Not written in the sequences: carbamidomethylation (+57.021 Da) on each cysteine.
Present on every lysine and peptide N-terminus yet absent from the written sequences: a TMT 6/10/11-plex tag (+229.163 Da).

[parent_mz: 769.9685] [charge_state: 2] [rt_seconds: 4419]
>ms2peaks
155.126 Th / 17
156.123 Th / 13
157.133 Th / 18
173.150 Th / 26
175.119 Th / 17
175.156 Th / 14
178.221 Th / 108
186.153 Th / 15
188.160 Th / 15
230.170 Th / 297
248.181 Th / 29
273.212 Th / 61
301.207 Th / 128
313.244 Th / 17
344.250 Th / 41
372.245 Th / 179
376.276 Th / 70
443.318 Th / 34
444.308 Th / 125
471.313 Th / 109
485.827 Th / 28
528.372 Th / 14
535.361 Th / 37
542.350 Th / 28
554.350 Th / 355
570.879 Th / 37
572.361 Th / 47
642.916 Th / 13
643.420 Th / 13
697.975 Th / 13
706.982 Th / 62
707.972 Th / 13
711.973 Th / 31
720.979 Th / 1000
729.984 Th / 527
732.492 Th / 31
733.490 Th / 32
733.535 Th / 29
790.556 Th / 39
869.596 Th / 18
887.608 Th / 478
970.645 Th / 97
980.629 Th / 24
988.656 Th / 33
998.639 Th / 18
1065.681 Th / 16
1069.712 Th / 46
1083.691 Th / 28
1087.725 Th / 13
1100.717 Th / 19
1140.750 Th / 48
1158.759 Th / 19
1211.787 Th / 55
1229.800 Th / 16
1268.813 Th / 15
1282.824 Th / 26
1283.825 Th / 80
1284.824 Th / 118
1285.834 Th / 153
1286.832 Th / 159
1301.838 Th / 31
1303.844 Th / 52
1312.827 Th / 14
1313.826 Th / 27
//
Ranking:
1. AAVT(+79.97)PGKK - 99%
Calculated monoisotopic mass: 1537.9202 Da
Precursor mass error: +1.5 ppm
Intensity explained: 62%
Bond coverage: 7 of 7
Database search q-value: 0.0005
From protein: Nucleolin (Ncl, P09405)
Observed mass: 1537.922 Da
Residues the ladder does not order: none
Annotated peaks:
cleaved tag	230.17
a1	273.21
b1	301.21
a2	344.25
b2	372.25
y1	376.28
a3	443.32
y4++	444.31
b3	471.31
y5-H3PO4++	485.83
y6-H3PO4++	535.36
b4-H3PO4	554.35
y7-H3PO4++	570.88
prec-H3PO4++	720.98
y2	733.54
y3	790.56
y4-H2O	869.60
y4	887.61
y5-H3PO4	970.65
b7-H3PO4	1065.68
y6-H3PO4	1069.71
y7-H3PO4	1140.75

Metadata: organism=Mus musculus. Conditions of this sample: strain: mouse embryonic fibroblasts; material: cells; medium: 25 mM glucose medium; extract: Fe-NTA phosphopeptide enrichment; mixed genotypes: IRE1 knockout and IRE1 knockout with IRE1-HA re-expression. Proteolysis was carried out with trypsin. Peptides were fragmented with HCD and the spectra were recorded on Orbitrap Fusion Lumos.